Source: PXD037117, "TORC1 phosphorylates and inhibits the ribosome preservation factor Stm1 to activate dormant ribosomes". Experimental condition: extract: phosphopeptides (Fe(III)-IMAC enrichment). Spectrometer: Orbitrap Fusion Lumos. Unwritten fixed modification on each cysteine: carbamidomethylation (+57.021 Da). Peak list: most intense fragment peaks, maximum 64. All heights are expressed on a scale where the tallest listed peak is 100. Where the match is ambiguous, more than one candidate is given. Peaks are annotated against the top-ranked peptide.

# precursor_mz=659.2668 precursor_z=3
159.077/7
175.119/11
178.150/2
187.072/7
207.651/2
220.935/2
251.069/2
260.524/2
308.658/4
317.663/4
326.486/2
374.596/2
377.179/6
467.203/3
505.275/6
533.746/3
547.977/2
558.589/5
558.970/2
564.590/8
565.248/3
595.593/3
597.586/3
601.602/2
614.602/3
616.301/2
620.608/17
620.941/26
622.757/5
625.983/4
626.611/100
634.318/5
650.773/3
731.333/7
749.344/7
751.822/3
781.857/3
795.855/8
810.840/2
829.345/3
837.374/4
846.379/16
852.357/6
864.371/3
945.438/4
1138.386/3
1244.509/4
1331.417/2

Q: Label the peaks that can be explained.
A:
y1 175.119
y3 377.179
y4 505.275
y5 634.318
y5²⁺ 317.663
y6 749.344
y7 864.371
b2 187.072
b8 945.438
y5-H2O 616.301
y5-H2O²⁺ 308.658
y6-H2O 731.333
y8-H3PO4²⁺ 467.203
y13-H3PO4²⁺ 795.855
b10-H3PO4²⁺ 565.248
b11-H3PO4 1244.509
b11-H3PO4²⁺ 622.757
b15-H3PO4²⁺ 852.357
a2 159.077
precursor-H3PO4³⁺ 626.611

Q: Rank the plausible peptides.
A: GETEERKDS(ph)DDEKSDR - firm, 99%